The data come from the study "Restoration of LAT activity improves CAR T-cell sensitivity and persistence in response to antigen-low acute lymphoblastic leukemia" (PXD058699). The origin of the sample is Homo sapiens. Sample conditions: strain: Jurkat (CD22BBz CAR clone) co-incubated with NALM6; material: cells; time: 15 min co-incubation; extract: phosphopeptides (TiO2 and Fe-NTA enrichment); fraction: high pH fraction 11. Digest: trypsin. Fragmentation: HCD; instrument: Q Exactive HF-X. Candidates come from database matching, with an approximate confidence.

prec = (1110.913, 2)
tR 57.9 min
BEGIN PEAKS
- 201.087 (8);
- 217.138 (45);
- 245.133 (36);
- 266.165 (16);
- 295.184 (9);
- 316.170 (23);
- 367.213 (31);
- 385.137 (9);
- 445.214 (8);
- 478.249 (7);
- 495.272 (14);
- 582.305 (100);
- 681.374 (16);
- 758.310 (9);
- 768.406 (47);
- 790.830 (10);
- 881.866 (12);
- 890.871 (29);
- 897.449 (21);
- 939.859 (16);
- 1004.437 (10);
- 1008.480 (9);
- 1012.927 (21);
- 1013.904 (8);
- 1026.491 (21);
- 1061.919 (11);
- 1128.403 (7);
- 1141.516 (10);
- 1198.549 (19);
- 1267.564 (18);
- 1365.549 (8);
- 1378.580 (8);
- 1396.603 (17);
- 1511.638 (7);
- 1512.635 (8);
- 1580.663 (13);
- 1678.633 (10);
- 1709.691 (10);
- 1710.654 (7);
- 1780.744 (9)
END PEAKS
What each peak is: y2+ +DK(+4) = 266.165 | y3+ +T = 367.213 | y4+ +Q = 495.272 | y5+ +S = 582.305 | y6+ +V = 681.374 | y7+ +S = 768.406 | y8+ +E = 897.449 | y9+ +E = 1026.491 | y10+ +D = 1141.516 | y11+ +G = 1198.549 | y12+ +S(ph) = 1365.549 | b2+ +ML = 245.133 | b3+ +A = 316.170 | b4+ +E = 445.214 | y4-NH3+ = 478.249 | y9-H2O+ = 1008.480 | y12-H3PO4+ = 1267.564 | y13-H3PO4+ = 1396.603 | y14-H3PO4+ = 1511.638 | y15-H3PO4+ = 1678.633 | y17-H3PO4++ = 939.859 | b7-H3PO4+ = 758.310 | a2+ = 217.138 | p-H3PO4++ = 1061.919 | int. AE = 201.087 | y14-H3PO4+ iso1 = 1512.635
Shortlist:
- MLAES(ph)DES(ph)GDEESVSQTDK(+4) 0.99
Calculated mass: 2219.8004 Da; Cleavages seen: 14 of 18; Protein match: Oxysterol-binding protein 1 (OSBP, P22059); Organism: Homo sapiens; Neutral mass: 2219.811 Da